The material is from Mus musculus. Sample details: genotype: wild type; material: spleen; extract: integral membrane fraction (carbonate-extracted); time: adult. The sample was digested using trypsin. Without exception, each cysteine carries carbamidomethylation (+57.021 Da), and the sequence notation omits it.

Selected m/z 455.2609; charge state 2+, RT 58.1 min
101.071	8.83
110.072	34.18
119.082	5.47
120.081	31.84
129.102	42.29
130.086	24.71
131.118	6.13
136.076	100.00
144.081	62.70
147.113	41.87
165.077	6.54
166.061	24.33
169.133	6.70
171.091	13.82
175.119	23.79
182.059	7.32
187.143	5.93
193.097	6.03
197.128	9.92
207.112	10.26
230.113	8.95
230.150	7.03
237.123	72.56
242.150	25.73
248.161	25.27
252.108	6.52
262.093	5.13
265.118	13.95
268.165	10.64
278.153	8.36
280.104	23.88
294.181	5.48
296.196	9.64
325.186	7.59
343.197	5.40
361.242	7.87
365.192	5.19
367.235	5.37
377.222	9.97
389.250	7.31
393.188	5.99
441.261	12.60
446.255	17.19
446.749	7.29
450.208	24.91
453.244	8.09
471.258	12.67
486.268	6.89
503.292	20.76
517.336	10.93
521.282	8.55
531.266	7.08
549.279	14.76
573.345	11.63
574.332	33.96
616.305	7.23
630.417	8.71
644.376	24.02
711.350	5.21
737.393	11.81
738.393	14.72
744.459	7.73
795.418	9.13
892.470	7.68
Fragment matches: 110.072 (imm(H)) | 129.102 (y1-H2O) | 130.086 (y1-NH3) | 147.113 (y1) | 166.061 (b1) | 230.150 (y2-H2O) | 248.161 (y2) | 252.108 (a2) | 262.093 (b2-H2O) | 280.104 (b2) | 361.242 (y3) | 365.192 (a3) | 393.188 (b3) | 446.255 (p-H2O++) | 446.749 (p-NH3++) | 450.208 (b4) | 517.336 (y5) | 521.282 (a5) | 531.266 (b5-H2O) | 549.279 (b5) | 630.417 (y6) | 744.459 (y7)
Best candidate: [Formyl]-HNLGVLTK [fairly confident]
Molecular formula: C40H68N12O12 | Error: -0.8 ppm | Matched intensity: 35% | Bonds covered: 7 of 7 | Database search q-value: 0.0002 | Source protein: H-2 class II histocompatibility antigen, A-B alpha chain (H2-Aa, P14434) | Species: Mus musculus | Observed mass: 908.507 Da